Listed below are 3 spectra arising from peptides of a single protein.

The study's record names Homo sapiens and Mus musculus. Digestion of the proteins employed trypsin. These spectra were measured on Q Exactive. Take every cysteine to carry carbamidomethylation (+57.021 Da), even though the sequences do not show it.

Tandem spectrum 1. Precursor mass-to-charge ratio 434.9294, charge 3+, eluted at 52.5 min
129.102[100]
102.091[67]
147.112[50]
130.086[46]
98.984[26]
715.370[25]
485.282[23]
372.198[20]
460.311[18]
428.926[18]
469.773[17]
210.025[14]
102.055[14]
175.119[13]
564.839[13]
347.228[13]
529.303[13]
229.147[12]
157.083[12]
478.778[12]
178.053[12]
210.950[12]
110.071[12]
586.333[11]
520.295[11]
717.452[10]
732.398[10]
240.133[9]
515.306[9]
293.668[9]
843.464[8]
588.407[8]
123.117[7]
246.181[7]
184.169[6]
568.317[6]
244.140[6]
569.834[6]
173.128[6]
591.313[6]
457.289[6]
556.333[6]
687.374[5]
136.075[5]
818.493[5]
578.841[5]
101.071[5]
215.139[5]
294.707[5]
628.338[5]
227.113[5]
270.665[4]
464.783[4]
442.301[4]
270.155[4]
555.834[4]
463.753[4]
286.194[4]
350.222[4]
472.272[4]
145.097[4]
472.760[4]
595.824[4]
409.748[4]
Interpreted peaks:
101.071	Q immonium
102.055	E immonium
129.102	y1-H2O
130.086	y1-NH3
147.112	y1
215.139	int. LT
227.113	b2-NH3
244.140	b2
246.181	y2
286.194	y5-NH3++
293.668	b5++
294.707	y5++
347.228	y3
350.222	y6-H2O++
372.198	b3
409.748	y7++
428.926	precursor-H2O+++
442.301	y4-H2O
457.289	y8-H2O++
460.311	y4
469.773	b8-H2O++
478.778	b8++
485.282	b4
520.295	b9-H2O++
529.303	b9++
568.317	b5-H2O
569.834	b10-H2O++
578.841	b10++
586.333	b5
588.407	y5
687.374	a6
715.370	b6
717.452	y6
818.493	y7
843.464	b7
Putative IDs:
  SRQLTEKLTVK [0.99]

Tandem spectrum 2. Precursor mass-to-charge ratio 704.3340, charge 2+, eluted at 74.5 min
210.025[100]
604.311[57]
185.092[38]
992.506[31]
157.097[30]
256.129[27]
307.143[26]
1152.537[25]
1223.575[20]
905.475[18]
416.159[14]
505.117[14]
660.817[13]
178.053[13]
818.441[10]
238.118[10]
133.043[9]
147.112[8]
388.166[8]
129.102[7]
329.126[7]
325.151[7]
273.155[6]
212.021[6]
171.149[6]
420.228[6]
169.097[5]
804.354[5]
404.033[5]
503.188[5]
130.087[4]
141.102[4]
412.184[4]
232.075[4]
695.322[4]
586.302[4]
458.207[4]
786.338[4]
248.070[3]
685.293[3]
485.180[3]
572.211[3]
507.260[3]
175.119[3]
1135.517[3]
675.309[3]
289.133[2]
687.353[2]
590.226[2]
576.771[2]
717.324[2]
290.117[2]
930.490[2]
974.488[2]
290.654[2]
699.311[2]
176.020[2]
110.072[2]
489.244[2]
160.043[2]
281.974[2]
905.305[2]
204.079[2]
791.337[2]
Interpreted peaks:
129.102	y1-H2O
130.087	y1-NH3
133.043	C(cam) immonium
141.102	int. PA-CO
147.112	y1
157.097	a2
169.097	int. PA
185.092	b2
204.079	int. AC-CO
232.075	int. AC
238.118	b3-H2O
248.070	int. CS
256.129	b3
289.133	y2-H2O
290.117	y2-NH3
307.143	y2
329.126	int. PAC
388.166	a4
416.159	b4
420.228	y3
458.207	int. PSLC
485.180	b5-H2O
489.244	y4-H2O
503.188	b5
507.260	y4
572.211	b6-H2O
576.771	y10++
586.302	y5-H2O
590.226	b6
604.311	y5
660.817	y12++
685.293	b7-H2O
687.353	y6-H2O
695.322	precursor-H2O++
786.338	b8-H2O
804.354	b8
818.441	y7
905.475	y8
974.488	y9-H2O
992.506	y9
1135.517	y10-NH3
1152.537	y10
1223.575	y11
Putative IDs:
  SPACSSLTPSLCK [0.99]

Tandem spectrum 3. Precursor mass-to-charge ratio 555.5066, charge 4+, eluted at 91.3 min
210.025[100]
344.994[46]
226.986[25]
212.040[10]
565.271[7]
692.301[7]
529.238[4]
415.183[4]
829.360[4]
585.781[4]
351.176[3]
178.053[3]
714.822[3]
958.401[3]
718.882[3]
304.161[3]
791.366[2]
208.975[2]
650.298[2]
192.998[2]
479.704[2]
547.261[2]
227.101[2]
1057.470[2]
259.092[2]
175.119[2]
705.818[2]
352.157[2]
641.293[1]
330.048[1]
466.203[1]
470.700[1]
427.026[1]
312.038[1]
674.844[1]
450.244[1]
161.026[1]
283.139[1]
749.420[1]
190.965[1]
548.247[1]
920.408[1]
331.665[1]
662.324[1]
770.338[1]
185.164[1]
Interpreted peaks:
175.119	y1
283.139	b5++
304.161	y2
331.665	b6++
351.176	b3
352.157	int. HVD
415.183	y7++
450.244	b4
466.203	int. NHVD
470.700	y8-H2O++
479.704	y8++
529.238	y9++
547.261	b5-H2O
548.247	b5-NH3
565.271	b5
585.781	y10++
641.293	y11-H2O++
650.298	y11++
662.324	b6
692.301	y6
705.818	y12-H2O++
714.822	y12++
770.338	y13-H2O++
791.366	b7
829.360	y7
920.408	b8
958.401	y8
1057.470	y9
Putative IDs:
  VNHVDPEEEIVEHGAMEER [0.99]

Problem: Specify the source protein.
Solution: Sperm-associated antigen 5 (SPAG5, Q96R06, Homo sapiens).

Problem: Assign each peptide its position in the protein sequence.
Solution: SPACSSLTPSLCK (43-55), VNHVDPEEEIVEHGAMEER (260-278), SRQLTEKLTVK (662-672).

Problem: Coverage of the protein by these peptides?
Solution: They cover 4% of the protein, 43 of its 1193 residues.